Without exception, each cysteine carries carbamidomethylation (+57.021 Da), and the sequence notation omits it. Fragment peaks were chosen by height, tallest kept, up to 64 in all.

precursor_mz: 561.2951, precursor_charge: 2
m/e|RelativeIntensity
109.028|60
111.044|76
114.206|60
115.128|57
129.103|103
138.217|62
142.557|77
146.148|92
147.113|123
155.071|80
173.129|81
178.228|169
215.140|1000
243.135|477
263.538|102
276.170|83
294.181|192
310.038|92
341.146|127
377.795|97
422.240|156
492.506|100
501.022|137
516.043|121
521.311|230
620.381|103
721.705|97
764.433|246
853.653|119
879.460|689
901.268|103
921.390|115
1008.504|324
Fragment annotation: 129.103 [y1-18] | 147.113 [y1] | 215.140 [a2] | 243.135 [b2] | 276.170 [y2-18] | 294.181 [y2] | 422.240 [y3] | 521.311 [y4] | 620.381 [y5] | 764.433 [y7] | 879.460 [y8] | 1008.504 [y9]
Peptide matches:
#1 LEDGSVVQFK (confident)
Mods: none
Calculated monoisotopic mass: 1120.5764 Da
Backbone bonds with an ion: 8 of 9
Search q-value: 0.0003
Species: Plasmodium berghei
Observed mass: 1120.576 Da
Stretches of unproven order: G4-S5

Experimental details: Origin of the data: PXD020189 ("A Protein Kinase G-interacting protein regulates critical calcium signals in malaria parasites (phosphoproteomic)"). Organism(s): Plasmodium berghei ANKA. The study examines how the cGMP-dependent protein kinase PKG controls calcium signals in malaria parasites through its partner protein ICM1. Phosphoproteomic analysis in Plasmodium berghei gametocytes maps a densely phosphorylated ICM1 region whose phosphorylation depends on PKG activity. Conditions of this sample: strain: ANKA. Digestion enzyme: trypsin. Acquired on Orbitrap Fusion Lumos.